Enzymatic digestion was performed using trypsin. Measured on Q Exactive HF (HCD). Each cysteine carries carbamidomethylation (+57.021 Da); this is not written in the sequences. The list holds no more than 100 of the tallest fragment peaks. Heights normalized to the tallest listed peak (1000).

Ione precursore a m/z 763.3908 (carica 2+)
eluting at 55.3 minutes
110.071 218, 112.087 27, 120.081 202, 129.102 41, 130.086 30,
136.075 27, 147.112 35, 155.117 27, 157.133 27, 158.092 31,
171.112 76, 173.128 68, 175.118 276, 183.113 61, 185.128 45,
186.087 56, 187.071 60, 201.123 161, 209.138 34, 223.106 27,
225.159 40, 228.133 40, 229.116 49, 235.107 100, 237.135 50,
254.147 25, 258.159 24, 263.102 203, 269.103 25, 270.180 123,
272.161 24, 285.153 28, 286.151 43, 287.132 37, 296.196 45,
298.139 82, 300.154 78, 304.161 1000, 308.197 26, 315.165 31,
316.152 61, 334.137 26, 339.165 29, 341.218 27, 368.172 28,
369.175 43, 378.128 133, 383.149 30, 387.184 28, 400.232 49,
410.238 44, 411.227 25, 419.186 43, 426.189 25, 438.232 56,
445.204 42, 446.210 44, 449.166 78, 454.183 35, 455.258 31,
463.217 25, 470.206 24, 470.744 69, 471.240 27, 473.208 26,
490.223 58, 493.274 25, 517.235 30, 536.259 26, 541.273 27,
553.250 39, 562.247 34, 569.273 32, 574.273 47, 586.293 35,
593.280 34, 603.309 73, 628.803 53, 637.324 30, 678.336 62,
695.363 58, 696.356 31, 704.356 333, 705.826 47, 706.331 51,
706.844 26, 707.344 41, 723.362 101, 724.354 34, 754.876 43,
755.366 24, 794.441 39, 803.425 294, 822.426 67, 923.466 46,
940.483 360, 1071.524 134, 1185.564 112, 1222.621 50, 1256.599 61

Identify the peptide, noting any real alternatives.
LGVANMHVTLADER
Confidence in the match: almost certain, 99%

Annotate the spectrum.
110.071 imm H
112.087 imm R-NH3
157.133 internal LA-CO
158.092 y1-NH3
171.112 b2
173.128 internal VT-CO
175.118 y1
183.113 internal VT-H2O
185.128 internal LA
186.087 internal AN
187.071 internal AD
201.123 internal VT
209.138 internal HV-CO
228.133 internal GVA
237.135 internal HV
270.180 b3
285.153 internal VAN
286.151 y2-H2O
287.132 y2-NH3
300.154 internal LAD
304.161 y2
341.218 b4
368.172 internal MHV
383.149 internal NMH
419.186 y3
438.232 b5-NH3
454.183 internal ANMH
455.258 b5
470.744 y8²⁺
490.223 y4
536.259 y9²⁺
569.273 b6-NH3
586.293 b6
593.280 y10²⁺
603.309 y5
628.803 y11²⁺
678.336 y12²⁺
695.363 a7
704.356 y6
706.331 b7-NH3
706.844 y13²⁺
707.344 y13²⁺ M+1
723.362 b7
754.876 parent-NH3²⁺
803.425 y7
822.426 b8
923.466 b9
940.483 y8
1071.524 y9
1185.564 y10
1222.621 b12
1256.599 y11

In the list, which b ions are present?
b2, b3, b4, b5, b6, b7, b8, b9 and b12.

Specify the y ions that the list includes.
y1, y2, y3, y4, y5, y6, y7, y8, y9, y10, y11, y12 and y13.